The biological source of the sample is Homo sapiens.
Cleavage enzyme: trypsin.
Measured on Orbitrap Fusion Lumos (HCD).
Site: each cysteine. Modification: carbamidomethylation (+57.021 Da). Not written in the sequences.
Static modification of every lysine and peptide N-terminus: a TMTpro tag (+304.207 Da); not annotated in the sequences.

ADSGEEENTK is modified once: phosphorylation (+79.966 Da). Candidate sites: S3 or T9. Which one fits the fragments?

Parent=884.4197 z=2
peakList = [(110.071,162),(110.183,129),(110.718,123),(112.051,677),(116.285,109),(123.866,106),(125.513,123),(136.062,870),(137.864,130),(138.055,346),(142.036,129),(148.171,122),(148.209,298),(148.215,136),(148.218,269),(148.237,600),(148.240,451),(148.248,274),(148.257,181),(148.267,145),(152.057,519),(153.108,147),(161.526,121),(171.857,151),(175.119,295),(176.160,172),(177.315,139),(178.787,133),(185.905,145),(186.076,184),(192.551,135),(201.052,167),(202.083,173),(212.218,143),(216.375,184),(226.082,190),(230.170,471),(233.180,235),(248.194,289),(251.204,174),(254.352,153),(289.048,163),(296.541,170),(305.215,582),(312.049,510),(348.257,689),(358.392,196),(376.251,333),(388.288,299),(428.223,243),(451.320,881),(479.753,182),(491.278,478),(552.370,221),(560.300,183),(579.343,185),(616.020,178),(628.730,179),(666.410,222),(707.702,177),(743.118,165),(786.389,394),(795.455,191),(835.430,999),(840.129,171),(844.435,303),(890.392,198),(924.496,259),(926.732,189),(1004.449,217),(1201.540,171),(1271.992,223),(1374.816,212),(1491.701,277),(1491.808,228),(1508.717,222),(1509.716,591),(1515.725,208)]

Site assignment: S3 (ADS[+79.9663]GEEENTK). y(2) at 552.370, y(3) at 666.410 and y(5) at 924.496 can be matched with the modification on S3, but not with it on T9.

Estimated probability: 99%
Ion assignments: 305.22 -> intact tag | 348.26 -> a(1) | 376.25 -> b(1) | 451.32 -> y(1) | 491.28 -> b(2) | 552.37 -> y(2) | 560.30 -> b(3)-H3PO4 | 666.41 -> y(3) | 795.46 -> y(4) | 835.43 -> precursor-H3PO4²⁺ | 924.50 -> y(5) | 1004.45 -> b(7)-H3PO4